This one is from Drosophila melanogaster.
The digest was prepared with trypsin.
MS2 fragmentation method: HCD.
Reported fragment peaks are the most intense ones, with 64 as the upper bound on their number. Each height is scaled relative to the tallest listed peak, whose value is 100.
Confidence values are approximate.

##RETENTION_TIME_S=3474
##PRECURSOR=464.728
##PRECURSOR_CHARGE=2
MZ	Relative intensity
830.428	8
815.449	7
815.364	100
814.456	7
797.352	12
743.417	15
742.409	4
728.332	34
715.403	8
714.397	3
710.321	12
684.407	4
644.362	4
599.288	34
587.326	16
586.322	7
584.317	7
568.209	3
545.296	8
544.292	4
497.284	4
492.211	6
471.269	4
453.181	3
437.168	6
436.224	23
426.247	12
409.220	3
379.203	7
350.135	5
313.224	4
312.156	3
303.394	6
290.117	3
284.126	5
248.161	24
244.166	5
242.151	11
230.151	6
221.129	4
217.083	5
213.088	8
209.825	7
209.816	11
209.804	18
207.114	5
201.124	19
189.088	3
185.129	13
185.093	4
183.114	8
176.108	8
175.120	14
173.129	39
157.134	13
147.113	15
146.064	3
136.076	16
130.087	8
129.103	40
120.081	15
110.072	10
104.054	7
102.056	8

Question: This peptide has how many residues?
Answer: Length: 8 residues.

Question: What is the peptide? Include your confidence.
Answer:
* ISEYGMTK (high)

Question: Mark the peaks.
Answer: 147.113 = y1+ +K | 248.161 = y2+ +T | 379.203 = y3+ +M | 436.224 = y4+ +G | 599.288 = y5+ +Y | 728.332 = y6+ +E | 815.364 = y7+ +S | 201.124 = b2+ +IS | 129.103 = y1-H2O+ | 130.087 = y1-NH3+ | 230.151 = y2-H2O+ | 710.321 = y6-H2O+ | 797.352 = y7-H2O+ | 183.114 = b2-H2O+ | 312.156 = b3-H2O+ | 173.129 = a2+ | 189.088 = SE-CO internal | 217.083 = SE internal | 290.117 = GMT internal | 350.135 = EYG internal | 437.168 = SEYG internal | 453.181 = YGMT internal | 102.056 = Imm-E | 104.054 = Imm-M | 136.076 = Imm-Y

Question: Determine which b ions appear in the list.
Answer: b2.

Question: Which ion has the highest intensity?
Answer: The ion observed at m/z 815.364 is y7+. It represents the last 7 residues (SEYGMTK), charge 1+.

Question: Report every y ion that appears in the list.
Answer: y1, y2, y3, y4, y5, y6 and y7.

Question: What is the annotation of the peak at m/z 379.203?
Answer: m/z 379.203 is y3+: the last 3 residues (MTK), charge 1+.